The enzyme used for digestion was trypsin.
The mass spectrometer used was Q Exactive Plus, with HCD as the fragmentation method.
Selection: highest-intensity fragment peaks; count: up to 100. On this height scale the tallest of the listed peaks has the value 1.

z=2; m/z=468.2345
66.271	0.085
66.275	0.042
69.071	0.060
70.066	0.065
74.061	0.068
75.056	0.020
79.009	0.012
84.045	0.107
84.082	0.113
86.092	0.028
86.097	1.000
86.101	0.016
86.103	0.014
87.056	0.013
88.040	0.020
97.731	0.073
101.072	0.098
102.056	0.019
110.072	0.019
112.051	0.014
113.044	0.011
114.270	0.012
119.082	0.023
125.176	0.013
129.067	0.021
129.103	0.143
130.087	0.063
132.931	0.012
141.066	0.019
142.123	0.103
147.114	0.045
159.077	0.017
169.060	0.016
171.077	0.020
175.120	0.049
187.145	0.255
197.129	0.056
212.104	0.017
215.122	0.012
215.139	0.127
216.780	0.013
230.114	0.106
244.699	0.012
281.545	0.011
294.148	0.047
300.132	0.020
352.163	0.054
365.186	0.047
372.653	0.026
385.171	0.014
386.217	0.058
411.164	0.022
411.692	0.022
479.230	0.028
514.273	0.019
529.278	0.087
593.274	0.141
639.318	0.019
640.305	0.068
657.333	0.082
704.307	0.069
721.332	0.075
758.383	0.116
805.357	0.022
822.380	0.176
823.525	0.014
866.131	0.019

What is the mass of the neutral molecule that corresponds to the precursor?
M = (m/z − 1.00728) × 2 = 934.454 Da.

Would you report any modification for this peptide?
Yes, oxidation on M7.

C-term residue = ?
K (lysine).

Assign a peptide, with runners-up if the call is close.
ITQNNAM(+15.99)K
P(correct): 0.99

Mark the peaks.
147.114 y1+, 294.148 y2+, 365.186 y3+, 479.230 y4+, 593.274 y5+, 721.332 y6+, 822.380 y7+, 411.692 y7++, 215.139 b2+, 129.103 y1-H2O+, 130.087 y1-NH3+, 529.278 y5-CH4SO+, 657.333 y6-CH4SO+, 704.307 y6-NH3+, 758.383 y7-CH4SO+, 805.357 y7-NH3+, 197.129 b2-H2O+, 187.145 a2+, 212.104 internal-TQ-H2O, 230.114 internal-TQ, 300.132 internal-NNA, 74.061 Imm-T, 84.045 Imm-Q-NH3, 84.082 Imm-K-NH3, 86.097 Imm-L/I, 87.056 Imm-N, 101.072 Imm-Q